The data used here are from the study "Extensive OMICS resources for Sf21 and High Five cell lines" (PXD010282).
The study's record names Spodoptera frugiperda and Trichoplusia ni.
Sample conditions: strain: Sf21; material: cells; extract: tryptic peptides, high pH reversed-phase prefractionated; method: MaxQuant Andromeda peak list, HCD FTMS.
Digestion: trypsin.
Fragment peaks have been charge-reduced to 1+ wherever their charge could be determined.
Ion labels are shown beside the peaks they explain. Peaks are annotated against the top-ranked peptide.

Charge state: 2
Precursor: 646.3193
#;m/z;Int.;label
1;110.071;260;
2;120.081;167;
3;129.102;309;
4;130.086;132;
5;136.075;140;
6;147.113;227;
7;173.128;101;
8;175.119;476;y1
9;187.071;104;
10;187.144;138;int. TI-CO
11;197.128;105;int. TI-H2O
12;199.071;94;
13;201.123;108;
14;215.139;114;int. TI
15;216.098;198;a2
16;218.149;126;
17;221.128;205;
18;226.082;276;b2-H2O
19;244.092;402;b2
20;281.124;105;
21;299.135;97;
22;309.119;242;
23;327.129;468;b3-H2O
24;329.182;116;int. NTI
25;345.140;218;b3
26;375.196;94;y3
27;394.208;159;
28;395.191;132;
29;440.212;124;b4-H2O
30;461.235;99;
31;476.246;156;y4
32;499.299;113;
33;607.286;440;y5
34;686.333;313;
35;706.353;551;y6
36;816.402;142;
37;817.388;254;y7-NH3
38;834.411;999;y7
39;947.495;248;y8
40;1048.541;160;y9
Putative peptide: ENTIQVMTAER
Chance of being right: 99%
PTMs: none; Monoisotopic mass: 1290.6238 Da; Error: +0.2 ppm; Matched intensity: 62%; Order taken from the database: E1-N2, A9-E10